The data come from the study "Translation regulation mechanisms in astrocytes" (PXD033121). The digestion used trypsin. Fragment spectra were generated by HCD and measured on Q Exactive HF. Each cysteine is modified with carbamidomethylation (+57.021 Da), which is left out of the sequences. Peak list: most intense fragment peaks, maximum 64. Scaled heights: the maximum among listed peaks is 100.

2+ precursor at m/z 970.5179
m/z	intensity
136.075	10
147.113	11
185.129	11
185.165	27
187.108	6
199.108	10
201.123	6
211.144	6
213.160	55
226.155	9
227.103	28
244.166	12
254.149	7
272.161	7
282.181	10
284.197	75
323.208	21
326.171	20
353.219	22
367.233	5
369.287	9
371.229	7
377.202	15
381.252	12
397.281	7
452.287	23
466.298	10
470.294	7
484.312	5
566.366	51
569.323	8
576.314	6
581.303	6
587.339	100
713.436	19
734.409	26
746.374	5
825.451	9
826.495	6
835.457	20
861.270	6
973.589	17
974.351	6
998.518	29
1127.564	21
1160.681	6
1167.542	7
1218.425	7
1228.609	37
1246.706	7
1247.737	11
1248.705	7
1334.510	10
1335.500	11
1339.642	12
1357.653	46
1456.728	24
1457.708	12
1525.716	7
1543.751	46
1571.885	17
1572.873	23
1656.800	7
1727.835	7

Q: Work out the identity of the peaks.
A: 147.11: y1; 377.20: y3; 587.34: y5; 734.41: y6; 835.46: y7; 998.52: y8; 1127.56: y9; 1228.61: y10; 1357.65: y11; 1456.73: y12; 1543.75: y13; 213.16: b2; 284.20: b3; 397.28: b4; 484.31: b5; 1339.64: y11-H2O; 466.30: b5-H2O; 185.17: a2; 369.29: a4; 185.13: int. LA; 187.11: int. SV; 201.12: int. LS; 211.14: int. PL; 254.15: int. ALS-H2O; 272.16: int. ALS; 371.23: int. ALSV; 136.08: imm. Y

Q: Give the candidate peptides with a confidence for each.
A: VLALSVETEYTFPLTEK
Estimated confidence: very strong
Also possible: none found

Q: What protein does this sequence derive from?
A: Large ribosomal subunit protein uL10 (Rplp0, P14869), residues 248 to 264.